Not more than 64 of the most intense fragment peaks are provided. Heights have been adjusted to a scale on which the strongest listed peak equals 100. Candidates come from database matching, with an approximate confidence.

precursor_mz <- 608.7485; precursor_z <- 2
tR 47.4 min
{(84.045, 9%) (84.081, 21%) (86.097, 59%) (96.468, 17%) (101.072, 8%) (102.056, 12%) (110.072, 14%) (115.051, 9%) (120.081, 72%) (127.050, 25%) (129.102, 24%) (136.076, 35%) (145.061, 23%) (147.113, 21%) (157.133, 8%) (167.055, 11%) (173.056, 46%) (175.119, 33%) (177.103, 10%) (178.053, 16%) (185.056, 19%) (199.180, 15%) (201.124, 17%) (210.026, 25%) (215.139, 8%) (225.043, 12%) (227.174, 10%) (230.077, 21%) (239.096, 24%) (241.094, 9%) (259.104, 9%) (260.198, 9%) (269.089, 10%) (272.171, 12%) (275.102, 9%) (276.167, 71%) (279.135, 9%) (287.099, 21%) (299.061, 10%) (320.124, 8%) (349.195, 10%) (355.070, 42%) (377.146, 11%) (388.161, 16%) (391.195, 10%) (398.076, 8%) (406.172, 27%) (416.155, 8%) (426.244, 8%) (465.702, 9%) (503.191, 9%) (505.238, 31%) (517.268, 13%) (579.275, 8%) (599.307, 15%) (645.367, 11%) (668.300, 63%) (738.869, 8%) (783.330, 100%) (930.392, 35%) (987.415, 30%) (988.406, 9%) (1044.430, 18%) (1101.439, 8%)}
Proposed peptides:
#1 N[Deamidated]GGGFDYNDTR (98%)
Mods: deamidation on N1 | Chemical formula: C50H69N15O21 | Explained intensity: 51% | Cleavages seen: 9 of 10 | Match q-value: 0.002 | From protein: Uncharacterized protein (WBGene00112622, A0A2A6BNH3) | Stretches of unproven order: N1-G2
Assigned peaks: 115.051 -> int(GG) | 120.081 -> imm(F) | 136.076 -> imm(Y) | 145.061 -> a2 | 173.056 -> b2 | 175.119 -> y1 | 230.077 -> b3 | 259.104 -> a4 | 269.089 -> b4-H2O | 276.167 -> y2 | 287.099 -> b4 | 320.124 -> int(GFD) | 377.146 -> int(GGFD) | 391.195 -> y3 | 416.155 -> b5-H2O | 465.702 -> y7^2 | 505.238 -> y4 | 668.300 -> y5 | 783.330 -> y6 | 930.392 -> y7 | 987.415 -> y8 | 1044.430 -> y9

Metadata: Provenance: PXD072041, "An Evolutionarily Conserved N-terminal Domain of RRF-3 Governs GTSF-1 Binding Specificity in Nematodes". The study's record names Caenorhabditis briggsae and Pristionchus pacificus. Conditions of this sample: material: whole animals (gravid adults); genotype: wild type; treatment: IgG control (rabbit IgG); time: adult; extract: immunoprecipitation. The peptides result from digestion with trypsin. For these measurements the instrument was Q Exactive Plus and fragmentation was done by HCD.